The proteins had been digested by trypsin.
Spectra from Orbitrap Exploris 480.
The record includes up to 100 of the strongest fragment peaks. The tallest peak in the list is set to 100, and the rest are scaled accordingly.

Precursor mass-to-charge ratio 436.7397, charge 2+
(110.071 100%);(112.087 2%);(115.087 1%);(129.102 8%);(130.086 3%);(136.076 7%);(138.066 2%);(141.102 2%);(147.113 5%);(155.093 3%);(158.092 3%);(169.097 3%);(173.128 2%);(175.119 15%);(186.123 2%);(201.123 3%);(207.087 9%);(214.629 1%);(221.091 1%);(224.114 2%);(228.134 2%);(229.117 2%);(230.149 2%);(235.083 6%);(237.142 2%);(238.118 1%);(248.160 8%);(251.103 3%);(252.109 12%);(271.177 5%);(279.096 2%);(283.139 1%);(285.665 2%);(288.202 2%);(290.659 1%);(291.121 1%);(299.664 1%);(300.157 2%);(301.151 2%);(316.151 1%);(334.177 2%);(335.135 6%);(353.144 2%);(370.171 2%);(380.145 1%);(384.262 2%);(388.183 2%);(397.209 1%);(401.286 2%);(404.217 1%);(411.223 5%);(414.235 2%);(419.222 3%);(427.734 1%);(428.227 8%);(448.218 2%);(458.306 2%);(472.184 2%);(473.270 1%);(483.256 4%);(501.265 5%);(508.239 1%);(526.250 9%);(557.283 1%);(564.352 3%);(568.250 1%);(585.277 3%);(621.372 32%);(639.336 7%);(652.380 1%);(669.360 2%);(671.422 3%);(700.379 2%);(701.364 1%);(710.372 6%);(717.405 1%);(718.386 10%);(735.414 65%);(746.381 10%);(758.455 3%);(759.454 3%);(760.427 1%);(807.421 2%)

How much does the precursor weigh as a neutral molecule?
The m/z less the proton mass (1.00728), all multiplied by 2, is 871.465 Da.

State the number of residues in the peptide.
The peptide is 7 residues long.

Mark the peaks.
y(1) +R at 175.119, y(2) +L at 288.202, y(3) +I at 401.286, y(4) +Y at 564.352, y(5) +G at 621.372, y(6) +N at 735.414, b(2) +HN at 252.109, b(5) +GYI at 585.277, y(1)-17 at 158.092, y(2)-17 at 271.177, y(3)-17 at 384.262, y(6)-17 at 718.386, b(2)-17 at 235.083, b(3)-18 at 291.121, b(5)-17 at 568.250, a(2) at 224.114, a(5) at 557.283, p-18^2+ at 427.734, p-17^2+ at 428.227, int(GY) at 221.091, int(GYI) at 334.177, int(NGY) at 335.135, int(NGYI) at 448.218, Imm-H at 110.071, Imm-R-17 at 112.087, Imm-Y at 136.076

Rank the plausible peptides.
HNGYILR
Confidence in the match: 0.99
Lower-ranked matches: none in contention

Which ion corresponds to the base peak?
The peak at m/z 110.071 belongs to Imm-H, i.e. the immonium ion of histidine.